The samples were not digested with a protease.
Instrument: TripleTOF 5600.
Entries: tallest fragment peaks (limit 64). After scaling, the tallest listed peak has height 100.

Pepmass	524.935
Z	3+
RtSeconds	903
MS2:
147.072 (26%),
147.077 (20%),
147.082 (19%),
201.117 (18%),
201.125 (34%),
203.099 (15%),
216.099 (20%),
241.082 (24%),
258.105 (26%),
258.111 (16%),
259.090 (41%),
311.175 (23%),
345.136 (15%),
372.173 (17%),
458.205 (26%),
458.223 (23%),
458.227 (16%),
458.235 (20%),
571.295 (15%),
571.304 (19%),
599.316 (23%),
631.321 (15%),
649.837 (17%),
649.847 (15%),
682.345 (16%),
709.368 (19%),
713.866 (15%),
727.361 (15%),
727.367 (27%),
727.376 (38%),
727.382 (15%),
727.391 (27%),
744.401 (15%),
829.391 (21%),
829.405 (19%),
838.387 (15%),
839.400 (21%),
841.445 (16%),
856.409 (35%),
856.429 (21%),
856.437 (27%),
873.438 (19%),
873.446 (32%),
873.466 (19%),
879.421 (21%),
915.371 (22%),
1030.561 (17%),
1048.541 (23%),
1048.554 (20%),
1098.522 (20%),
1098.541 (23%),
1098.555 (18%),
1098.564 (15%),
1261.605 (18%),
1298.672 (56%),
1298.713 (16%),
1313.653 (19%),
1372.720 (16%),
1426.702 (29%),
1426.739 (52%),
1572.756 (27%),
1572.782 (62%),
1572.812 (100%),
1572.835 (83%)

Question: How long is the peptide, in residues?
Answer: A total of 13 residues.

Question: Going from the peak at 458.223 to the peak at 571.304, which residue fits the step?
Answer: For a gap of 113.081, the match is leucine or isoleucine (L/I), with residue mass 113.084.

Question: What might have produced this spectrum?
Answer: {"ISQELEELRAEQQ": "99%"}

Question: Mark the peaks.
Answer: 147.077: y1, 631.321: y5, 744.401: y6, 873.446: y7, 1372.720: y11, 458.227: y11+++, 201.125: b2, 458.223: b4, 571.304: b5, 829.391: b7, 1098.564: b9, 1298.672: b11, 649.837: b11++, 1426.702: b12, 713.866: b12++, 258.111: y2-NH3, 458.205: y4-NH3, 727.376: y6-NH3, 856.409: y7-NH3, 1098.541: y9-NH3, 311.175: b3-H2O, 682.345: b6-H2O, 1572.782: prec, 345.136: internal SQE, 372.173: internal ELE